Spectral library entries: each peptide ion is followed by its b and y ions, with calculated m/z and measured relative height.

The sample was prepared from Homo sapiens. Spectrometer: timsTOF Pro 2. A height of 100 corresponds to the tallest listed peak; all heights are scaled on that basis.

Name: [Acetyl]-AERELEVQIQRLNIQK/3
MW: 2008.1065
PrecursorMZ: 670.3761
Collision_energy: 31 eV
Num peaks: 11
243.098 94 b(2)
399.199 35 b(3)
499.251 16 b(8)²⁺
528.241 16 b(4)
641.325 19 b(5)
684.902 81 y(11)²⁺
741.444 76 y(12)²⁺
754.415 39 b(12)²⁺
805.965 19 y(13)²⁺
884.015 100 y(14)²⁺
948.537 87 y(15)²⁺

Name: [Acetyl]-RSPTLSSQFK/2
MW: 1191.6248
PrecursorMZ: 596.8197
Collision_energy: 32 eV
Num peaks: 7
294.181 36 y(2)
383.204 100 b(3)
597.336 58 b(5)
709.388 16 y(6)
899.458 78 b(8)
994.520 34 y(9)
1046.526 16 b(9)

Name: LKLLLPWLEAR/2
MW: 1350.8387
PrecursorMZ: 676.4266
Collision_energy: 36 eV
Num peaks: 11
242.186 21 b(2)
355.270 30 b(3)
375.199 21 y(3)
468.354 48 b(4)
488.283 14 y(4)
581.438 25 b(5)
674.362 6 y(5)
771.415 100 y(6)
884.499 36 y(7)
997.583 26 y(8)
1110.667 58 y(9)